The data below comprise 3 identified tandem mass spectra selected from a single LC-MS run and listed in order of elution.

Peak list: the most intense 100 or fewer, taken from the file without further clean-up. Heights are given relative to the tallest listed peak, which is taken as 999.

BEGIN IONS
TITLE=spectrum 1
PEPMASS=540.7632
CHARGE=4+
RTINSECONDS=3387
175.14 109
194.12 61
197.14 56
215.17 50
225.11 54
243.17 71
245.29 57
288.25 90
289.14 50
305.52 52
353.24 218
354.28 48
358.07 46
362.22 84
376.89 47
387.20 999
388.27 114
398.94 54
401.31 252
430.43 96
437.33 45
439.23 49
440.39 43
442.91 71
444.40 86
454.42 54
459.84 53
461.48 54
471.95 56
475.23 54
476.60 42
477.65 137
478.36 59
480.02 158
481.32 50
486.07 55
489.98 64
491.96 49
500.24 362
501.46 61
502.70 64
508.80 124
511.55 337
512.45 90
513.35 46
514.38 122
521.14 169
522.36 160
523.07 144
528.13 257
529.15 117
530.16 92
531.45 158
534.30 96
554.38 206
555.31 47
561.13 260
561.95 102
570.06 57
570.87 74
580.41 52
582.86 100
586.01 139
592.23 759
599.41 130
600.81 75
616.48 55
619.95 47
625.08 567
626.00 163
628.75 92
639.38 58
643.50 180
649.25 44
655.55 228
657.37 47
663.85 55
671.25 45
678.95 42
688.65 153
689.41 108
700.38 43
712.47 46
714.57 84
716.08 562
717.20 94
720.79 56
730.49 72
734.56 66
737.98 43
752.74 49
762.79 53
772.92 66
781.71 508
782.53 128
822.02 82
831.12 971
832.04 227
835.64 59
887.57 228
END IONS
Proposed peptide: SSHLVLTLAEDPEMVLPDR with a calcium ion in place of two protons (+37.947 Da) (unlocalised) [high]
Ions assigned:
mz,ion
175.14,y1 or b2
387.20,y3
388.27,y3 13C
430.43,y7(2+)
500.24,y4
599.41,y5
655.55,y11(2+)
716.08,b13(2+)
730.49,y6
781.71,b14(2+)
822.02,b15-H2O(2+)
831.12,b15(2+)
887.57,b16(2+)

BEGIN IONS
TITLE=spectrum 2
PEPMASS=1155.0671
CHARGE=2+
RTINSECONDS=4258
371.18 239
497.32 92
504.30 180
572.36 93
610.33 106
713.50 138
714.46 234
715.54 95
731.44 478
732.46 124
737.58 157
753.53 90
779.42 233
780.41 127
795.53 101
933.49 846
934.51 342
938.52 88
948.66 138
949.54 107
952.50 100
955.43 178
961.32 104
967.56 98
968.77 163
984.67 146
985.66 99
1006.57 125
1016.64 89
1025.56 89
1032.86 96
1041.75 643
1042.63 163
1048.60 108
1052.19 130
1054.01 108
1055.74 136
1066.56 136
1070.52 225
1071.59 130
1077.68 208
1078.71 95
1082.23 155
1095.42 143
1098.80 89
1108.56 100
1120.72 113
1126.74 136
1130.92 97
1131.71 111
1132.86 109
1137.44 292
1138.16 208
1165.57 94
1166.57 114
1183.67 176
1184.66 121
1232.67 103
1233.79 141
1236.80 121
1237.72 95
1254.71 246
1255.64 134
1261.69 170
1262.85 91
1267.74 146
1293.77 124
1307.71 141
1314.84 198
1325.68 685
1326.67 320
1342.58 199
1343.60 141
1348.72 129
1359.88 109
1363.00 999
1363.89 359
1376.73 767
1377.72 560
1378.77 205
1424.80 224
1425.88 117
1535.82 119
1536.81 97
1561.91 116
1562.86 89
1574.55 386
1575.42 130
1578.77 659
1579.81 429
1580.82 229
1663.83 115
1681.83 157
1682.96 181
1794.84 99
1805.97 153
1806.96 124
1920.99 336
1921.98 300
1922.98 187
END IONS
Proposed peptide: NIWTIEQVAALDSDQVDELK with a sodium ion in place of a proton (+21.982 Da); the site is not settled [high]
Ions assigned:
mz,ion
497.32,b4-H2O
504.30,y4
610.33,b5-H2O
714.46,y6-NH3
715.54,y6-NH3 13C
731.44,y6
732.46,y6 13C
933.49,y8
934.51,y8 13C
948.66,y17(2+)
967.56,b8-NH3
984.67,b8
985.66,b8 13C
1041.75,y18(2+)
1055.74,b9
1070.52,y9
1071.59,y9 13C
1108.56,b10-H2O
1126.74,b10
1165.57,y10-H2O
1166.57,y10-NH3
1183.67,y10
1184.66,y10 13C
1254.71,y11
1255.64,y11 13C
1307.71,y12-H2O
1325.68,y12
1326.67,y12 13C
1348.72,a12
1376.73,b12
1377.72,b12 13C
1424.80,y13
1425.88,y13 13C
1535.82,y14-NH3
1536.81,y14-NH3 13C
1578.77,b14
1579.81,b14 13C
1663.83,y15-H2O
1681.83,y15
1682.96,y15 13C
1794.84,y16
1805.97,b16
1806.96,b16 13C
1920.99,b17
1921.98,b17 13C

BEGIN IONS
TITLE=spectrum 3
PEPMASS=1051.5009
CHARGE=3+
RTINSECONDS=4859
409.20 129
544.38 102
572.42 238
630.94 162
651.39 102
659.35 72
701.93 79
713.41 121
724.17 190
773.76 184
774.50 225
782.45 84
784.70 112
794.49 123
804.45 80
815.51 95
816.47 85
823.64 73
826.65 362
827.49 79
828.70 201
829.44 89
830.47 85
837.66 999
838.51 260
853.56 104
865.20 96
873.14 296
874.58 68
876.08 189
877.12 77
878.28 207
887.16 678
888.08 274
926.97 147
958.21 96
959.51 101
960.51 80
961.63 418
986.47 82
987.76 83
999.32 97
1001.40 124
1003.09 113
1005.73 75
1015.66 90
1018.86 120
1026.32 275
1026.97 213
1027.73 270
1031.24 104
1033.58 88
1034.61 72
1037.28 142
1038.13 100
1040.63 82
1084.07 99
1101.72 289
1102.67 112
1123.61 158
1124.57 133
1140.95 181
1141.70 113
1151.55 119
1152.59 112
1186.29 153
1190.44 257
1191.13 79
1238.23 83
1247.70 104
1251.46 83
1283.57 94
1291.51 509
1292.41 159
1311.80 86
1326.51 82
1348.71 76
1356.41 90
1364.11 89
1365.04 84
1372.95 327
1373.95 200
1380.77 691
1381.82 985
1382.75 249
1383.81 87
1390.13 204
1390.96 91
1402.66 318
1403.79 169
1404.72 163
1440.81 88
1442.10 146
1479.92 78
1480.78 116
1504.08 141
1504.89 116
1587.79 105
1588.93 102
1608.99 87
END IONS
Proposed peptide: TGIHYSDVLDHWVQVPMVEAAMFEVEK with a sodium ion in place of a proton (+21.982 Da) (unlocalised) [high]
Ions assigned:
mz,ion
409.20,b4
572.42,b5
630.94,b11(2+)
651.39,y5
659.35,b6
724.17,b12(2+)
773.76,b13(2+)
774.50,b7
782.45,y6
804.45,y14(2+)
837.66,b14(2+)
853.56,y7
887.16,b15(2+)
986.47,b9
1001.40,b17(2+)
1015.66,y17(2+)
1084.07,y18(2+)
1123.61,b10
1124.57,b10 13C
1140.95,y19(2+)
1186.29,b21(2+)
1190.44,y20(2+)
1247.70,y21(2+)
1283.57,y11
1291.51,y22(2+)
1372.95,y23(2+)
1380.77,y12
1390.13,b24(2+)
1479.92,y13
1504.08,b26(2+)

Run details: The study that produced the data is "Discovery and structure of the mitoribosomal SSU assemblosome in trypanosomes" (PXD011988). The biological source of the sample is Trypanosoma brucei brucei TREU927. Recorded for this sample: strain: TREU927; material: affinity-purified mitoribosomal small subunit assembly intermediate. The protein sample was treated with trypsin for digestion. The instrument was LTQ Orbitrap Elite. Fragment masses are of low resolution, good to about 0.5 m/z.